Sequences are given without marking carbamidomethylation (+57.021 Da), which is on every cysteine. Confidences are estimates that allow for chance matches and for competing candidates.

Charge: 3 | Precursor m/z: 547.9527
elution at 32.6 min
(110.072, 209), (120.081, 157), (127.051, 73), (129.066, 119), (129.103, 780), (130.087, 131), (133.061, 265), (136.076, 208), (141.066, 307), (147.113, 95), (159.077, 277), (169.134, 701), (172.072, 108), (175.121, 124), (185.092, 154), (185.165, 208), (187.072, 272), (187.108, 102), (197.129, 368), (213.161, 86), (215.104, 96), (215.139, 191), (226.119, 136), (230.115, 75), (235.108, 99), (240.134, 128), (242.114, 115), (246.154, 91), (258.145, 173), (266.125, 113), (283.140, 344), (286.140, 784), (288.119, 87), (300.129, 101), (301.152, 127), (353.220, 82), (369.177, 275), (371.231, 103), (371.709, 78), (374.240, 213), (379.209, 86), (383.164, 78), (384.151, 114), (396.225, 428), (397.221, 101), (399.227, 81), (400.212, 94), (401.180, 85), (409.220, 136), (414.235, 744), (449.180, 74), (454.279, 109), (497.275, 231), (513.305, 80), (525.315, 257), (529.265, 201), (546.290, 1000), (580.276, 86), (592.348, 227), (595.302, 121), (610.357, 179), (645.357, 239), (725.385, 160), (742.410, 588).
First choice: ADVLTTGAGNPVGDKLN
How sure: high
Chemical formula: C69H116N20O26
Calculated monoisotopic mass: 1640.8370 Da
Share of listed intensity explained: 45%
Bonds covered: 8 of 16
Protein match: Catalase (CAT, P04040)
Residues: 24-40
Species: Homo sapiens
Residues the ladder does not order: A1-D2, T5-N10, G13-D14, K15-L16
Ion assignments: 546.290 -> y5, 286.140 -> b3, 414.235 -> GDKL internal, 742.410 -> y7, 159.077 -> a2, 369.177 -> PVGD internal, 187.072 -> b2, 133.061 -> y1, 645.357 -> y6, 497.275 -> PVGDK internal, 374.240 -> y3, 529.265 -> y5-NH3, 610.357 -> PVGDKL internal, 258.145 -> a3, 725.385 -> y7-NH3, 301.152 -> GDK internal, 371.231 -> a4, 300.129 -> GAGN internal, 399.227 -> b4, 371.709 -> y7^2+, 230.115 -> TGA internal

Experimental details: This one is from Homo sapiens. Fragment ions were generated by HCD.